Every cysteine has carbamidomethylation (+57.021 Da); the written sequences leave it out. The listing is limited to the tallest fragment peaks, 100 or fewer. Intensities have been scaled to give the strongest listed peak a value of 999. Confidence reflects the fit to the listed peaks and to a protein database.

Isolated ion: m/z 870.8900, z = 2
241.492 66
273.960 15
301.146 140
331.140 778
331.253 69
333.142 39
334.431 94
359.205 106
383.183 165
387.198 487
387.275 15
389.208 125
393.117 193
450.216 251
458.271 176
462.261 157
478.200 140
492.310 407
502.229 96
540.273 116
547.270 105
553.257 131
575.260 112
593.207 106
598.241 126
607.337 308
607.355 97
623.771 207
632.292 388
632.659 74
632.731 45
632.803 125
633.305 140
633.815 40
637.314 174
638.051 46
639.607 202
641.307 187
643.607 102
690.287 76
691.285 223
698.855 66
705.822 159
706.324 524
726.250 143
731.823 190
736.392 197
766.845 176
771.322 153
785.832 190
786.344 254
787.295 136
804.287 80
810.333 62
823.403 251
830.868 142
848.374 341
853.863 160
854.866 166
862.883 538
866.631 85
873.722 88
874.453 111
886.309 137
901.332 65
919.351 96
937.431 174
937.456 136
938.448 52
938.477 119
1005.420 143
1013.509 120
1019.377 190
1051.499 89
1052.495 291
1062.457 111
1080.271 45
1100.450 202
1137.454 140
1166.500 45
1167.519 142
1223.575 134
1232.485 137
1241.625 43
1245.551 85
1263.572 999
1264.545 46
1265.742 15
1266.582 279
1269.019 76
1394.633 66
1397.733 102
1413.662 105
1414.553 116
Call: LGCFPDNNSEDFVVK
Probability: 0.99
Chemical formula: C76H113N19O26S; Precursor mass error: -9.8 ppm; Backbone bonds with an ion: 10 of 14; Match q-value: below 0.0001; Measured neutral mass: 1739.765 Da
What each peak is:
m/z 331.140: b3
m/z 450.216: a4
m/z 478.200: b4
m/z 492.310: y4
m/z 575.260: b5
m/z 607.337: y5
m/z 623.771: y11-NH3(2+)
m/z 632.292: y11(2+)
m/z 690.287: b6
m/z 705.822: y12(2+)
m/z 736.392: y6
m/z 785.832: y13(2+)
m/z 787.295: b7-NH3
m/z 823.403: y7
m/z 901.332: b8-NH3
m/z 937.456: y8
m/z 1051.499: y9
m/z 1245.551: y11-H2O
m/z 1263.572: y11

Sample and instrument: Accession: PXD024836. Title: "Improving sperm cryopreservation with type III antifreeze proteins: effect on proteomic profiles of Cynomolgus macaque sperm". The sample: organism: Macaca fascicularis; material: sperm. The digesting enzyme was trypsin. The spectra were recorded on timsTOF Pro.